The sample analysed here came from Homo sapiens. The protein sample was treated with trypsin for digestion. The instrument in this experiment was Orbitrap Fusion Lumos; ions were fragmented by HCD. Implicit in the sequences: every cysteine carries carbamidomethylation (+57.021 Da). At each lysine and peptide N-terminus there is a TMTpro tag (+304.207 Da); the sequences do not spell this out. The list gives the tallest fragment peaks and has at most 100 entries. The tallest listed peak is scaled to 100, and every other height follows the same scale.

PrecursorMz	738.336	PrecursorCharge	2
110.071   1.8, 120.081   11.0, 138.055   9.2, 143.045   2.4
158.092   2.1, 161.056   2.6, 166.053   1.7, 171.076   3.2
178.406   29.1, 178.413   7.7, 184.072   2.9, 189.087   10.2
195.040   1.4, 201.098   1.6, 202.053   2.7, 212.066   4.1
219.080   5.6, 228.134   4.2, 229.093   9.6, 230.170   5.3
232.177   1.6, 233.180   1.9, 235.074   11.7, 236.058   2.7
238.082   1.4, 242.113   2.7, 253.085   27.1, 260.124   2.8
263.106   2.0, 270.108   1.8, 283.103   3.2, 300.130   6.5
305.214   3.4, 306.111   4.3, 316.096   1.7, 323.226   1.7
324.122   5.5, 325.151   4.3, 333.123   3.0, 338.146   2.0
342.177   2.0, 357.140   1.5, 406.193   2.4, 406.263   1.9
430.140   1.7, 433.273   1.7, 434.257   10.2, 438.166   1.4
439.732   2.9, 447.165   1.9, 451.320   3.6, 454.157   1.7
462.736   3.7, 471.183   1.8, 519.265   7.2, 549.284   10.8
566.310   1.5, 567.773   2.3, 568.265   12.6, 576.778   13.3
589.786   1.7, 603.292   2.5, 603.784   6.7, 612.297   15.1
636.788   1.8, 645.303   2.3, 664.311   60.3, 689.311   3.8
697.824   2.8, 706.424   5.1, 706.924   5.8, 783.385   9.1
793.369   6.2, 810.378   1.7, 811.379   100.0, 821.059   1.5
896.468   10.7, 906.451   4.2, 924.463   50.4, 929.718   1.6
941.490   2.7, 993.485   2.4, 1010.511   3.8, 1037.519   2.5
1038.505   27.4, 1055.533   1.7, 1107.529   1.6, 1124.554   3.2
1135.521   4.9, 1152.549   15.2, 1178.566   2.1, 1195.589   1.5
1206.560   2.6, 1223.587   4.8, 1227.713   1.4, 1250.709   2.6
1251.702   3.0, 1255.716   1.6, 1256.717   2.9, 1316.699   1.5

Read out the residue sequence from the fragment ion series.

Precursor record: m/z 738.336 | charge 2+ | neutral mass 1474.657 Da.

Reading the y ions from the C-terminus, with water plus a proton (19.018) as the start:
y2 253.085: +234.067 = a gap that could be M(+15.99) + S
y3 324.122: +71.037 = A
y4 438.166: +114.044 = N
Going from the last y ion to the whole peptide (MH+): 1037.50 = a gap (residues unknown)

b series, read from the N-terminus, beginning at a proton (1.007):
b1 434.257: +433.250 = E with the terminal +304.21
b2 549.284: +115.027 = D
b3 664.311: +115.027 = D
b4 811.379: +147.068 = F
b5 924.463: +113.084 = L/I
b6 1038.505: +114.042 = N
b7 1152.549: +114.044 = N
b8 1223.587: +71.038 = A
Subtracting water and the last b ion from MH+: 234.07 = a gap that could be M(+15.99) + S

Combined: EDDFLNNA[234.067]. These steps give only the mass of each gap. L = Leu or Ile.

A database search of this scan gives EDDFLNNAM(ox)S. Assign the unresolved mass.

234.067 Da is M(ox)S, whose residues add up to 234.067.
The whole peptide comes to 1474.657 Da, against 1474.657 measured.

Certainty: secure, 99%
Peaks accounted for: 253.085 y2; 324.122 y3; 438.166 y4; 434.257 b1; 549.284 b2; 664.311 b3; 811.379 b4; 924.463 b5; 1038.505 b6; 1152.549 b7; 1223.587 b8; 189.087 y2-CH4SO; 235.074 y2-H2O; 260.124 y3-CH4SO; 306.111 y3-H2O; 793.369 b4-H2O; 906.451 b5-H2O; 1135.521 b7-NH3; 1206.560 b8-NH3; 406.263 a1; 783.385 a4; 896.468 a5; 1010.511 a6; 1124.554 a7; 1195.589 a8; 201.098 NN-CO internal; 219.080 AM(ox) internal; 228.134 LN internal; 229.093 NN internal; 300.130 NNA internal; 333.123 NAM(ox) internal; 342.177 LNN internal; 447.165 NNAM(ox) internal; 120.081 imm F; 305.214 intact tag